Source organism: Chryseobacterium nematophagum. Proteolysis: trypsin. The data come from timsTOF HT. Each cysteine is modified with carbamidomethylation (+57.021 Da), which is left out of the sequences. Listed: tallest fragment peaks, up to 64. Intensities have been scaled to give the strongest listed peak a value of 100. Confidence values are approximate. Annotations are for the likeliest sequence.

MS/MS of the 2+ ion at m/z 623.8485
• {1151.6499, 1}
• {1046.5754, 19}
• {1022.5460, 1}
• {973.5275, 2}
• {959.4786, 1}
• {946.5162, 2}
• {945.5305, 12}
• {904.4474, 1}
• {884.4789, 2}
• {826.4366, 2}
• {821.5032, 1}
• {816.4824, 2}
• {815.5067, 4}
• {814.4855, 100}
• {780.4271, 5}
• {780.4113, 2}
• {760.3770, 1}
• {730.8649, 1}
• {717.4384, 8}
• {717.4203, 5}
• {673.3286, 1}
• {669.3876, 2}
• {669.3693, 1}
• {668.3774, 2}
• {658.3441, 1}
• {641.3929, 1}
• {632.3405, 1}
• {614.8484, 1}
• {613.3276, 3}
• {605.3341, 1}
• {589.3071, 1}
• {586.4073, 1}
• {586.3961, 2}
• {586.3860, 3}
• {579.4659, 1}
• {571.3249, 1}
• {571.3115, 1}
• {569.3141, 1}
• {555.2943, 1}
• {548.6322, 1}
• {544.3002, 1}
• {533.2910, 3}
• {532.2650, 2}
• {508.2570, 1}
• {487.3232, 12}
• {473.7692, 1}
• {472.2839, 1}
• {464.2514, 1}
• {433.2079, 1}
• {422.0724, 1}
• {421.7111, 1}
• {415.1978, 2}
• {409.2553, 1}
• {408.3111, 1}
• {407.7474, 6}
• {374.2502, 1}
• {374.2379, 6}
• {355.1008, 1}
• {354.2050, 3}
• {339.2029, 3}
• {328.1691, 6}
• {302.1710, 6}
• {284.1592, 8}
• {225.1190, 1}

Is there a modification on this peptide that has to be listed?
Negative.

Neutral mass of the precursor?
It is 1245.682 Da, since (m/z − 1.00728) × 2 gives that value.

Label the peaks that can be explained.
284.16  b3-H2O
302.17  b3
328.17  int PMV
374.24  y4
407.75  y8²⁺
415.20  b4-H2O
433.21  b4
487.32  y5
555.29  int PMVIGG
571.32  y11-H2O²⁺
586.40  y6
614.85  parent-H2O²⁺
717.44  y7
760.38  b7
814.49  y8
945.53  y9
1046.58  y10

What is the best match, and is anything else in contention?
  SLTMPMVIGGLK, 0.99

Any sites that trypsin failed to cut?
It has none.

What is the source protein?
Aminotransferase class I/II-fold pyridoxal phosphate-dependent enzyme (D1631_11330, A0A3M7TFW6), residues 281 to 292; number of other genes with the same peptide: 1.